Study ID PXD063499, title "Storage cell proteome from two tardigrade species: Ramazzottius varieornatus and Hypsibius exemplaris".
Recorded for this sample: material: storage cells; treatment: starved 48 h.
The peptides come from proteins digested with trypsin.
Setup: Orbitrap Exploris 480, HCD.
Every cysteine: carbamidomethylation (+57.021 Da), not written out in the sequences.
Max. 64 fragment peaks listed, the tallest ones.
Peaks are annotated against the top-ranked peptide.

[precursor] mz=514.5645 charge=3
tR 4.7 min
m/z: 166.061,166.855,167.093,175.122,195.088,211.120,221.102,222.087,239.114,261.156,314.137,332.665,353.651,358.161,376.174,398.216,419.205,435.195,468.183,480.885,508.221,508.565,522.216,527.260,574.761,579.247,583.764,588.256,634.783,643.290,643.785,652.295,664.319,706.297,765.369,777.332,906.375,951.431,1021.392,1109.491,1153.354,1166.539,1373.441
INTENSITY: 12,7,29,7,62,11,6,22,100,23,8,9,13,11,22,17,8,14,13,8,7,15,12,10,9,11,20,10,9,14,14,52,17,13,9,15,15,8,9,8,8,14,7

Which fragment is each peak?
y2 +NK (261.156), y3 +H (398.216), y4 +E (527.260), y5 +H (664.319), y5^2+ (332.665), y6 +T (765.369), y8 +DA (951.431), y10 +SA (1109.491), y11^2+ +G (583.764), y12^2+ +H (652.295), y12^3+ (435.195), y13^3+ +H (480.885), b2 +TH (239.114), b3 +H (376.174), b7 (706.297), b7^2+ (353.651), b8 +A (777.332), b10^2+ +TH (508.221), y11-H2O^2+ (574.761), y12-H2O^2+ (643.290), y12-NH3^2+ (643.785), b2-H2O (221.102), b3-H2O (358.161), a2 (211.120), prec-H2O^3+ (508.565), HG-CO internal (167.093), HG internal (195.088)

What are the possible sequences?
{"THHGSADATHEHNK": "high"}